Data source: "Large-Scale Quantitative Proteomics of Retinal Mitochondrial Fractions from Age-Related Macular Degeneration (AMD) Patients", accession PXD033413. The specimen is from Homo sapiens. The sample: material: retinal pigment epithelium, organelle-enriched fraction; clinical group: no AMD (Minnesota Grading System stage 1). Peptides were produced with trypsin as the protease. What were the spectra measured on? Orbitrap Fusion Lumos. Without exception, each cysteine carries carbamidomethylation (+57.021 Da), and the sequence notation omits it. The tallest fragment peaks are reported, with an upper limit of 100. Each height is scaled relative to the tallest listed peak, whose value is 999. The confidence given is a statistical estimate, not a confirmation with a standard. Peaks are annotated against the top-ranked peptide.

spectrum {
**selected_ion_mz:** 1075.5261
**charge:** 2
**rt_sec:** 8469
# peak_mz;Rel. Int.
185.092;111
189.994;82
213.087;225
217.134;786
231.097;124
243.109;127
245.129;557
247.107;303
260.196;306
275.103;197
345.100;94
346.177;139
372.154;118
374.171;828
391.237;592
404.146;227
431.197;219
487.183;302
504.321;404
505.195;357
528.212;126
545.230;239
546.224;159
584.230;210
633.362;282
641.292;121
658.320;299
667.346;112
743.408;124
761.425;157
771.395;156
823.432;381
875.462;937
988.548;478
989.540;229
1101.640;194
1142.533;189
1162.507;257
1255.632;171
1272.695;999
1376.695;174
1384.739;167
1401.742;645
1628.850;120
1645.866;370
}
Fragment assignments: 213.087 is internal ET-H2O, 217.134 is internal PF-CO, 231.097 is internal ET, 243.109 is internal NQ, 245.129 is internal PF, 247.107 is a2, 260.196 is y2, 275.103 is b2, 346.177 is internal TPF, 372.154 is internal NQE, 374.171 is internal PFE, 391.237 is y3, 404.146 is b3, 487.183 is b4-H2O, 504.321 is y4, 505.195 is b4, 584.230 is b5-H2O, 633.362 is y5, 658.320 is internal PFEGNL, 743.408 is y6-H2O, 761.425 is y6, 823.432 is y14++, 875.462 is y7, 988.548 is y8, 1101.640 is y9, 1162.507 is b10, 1272.695 is y11, 1401.742 is y12, 1628.850 is y14-NH3, 1645.866 is y14
Proposed peptides:
1. [Gln->pyro-Glu]-QYETPFEGNLINQEIMLK, probability 0.99
Modifications: cyclisation to pyroglutamate on the N-terminus; Precursor error: -1.2 ppm; Matched intensity: 82%; Backbone bonds with an ion: 13 of 17; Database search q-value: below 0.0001; Protein match: Tyrosine-protein phosphatase non-receptor type 13 (PTPN13, Q12923); Organism: Homo sapiens; Neutral mass: 2149.038 Da; Order not fixed by the main ion series: Q1-Y2, P5-F6, G8-N9, L17-K18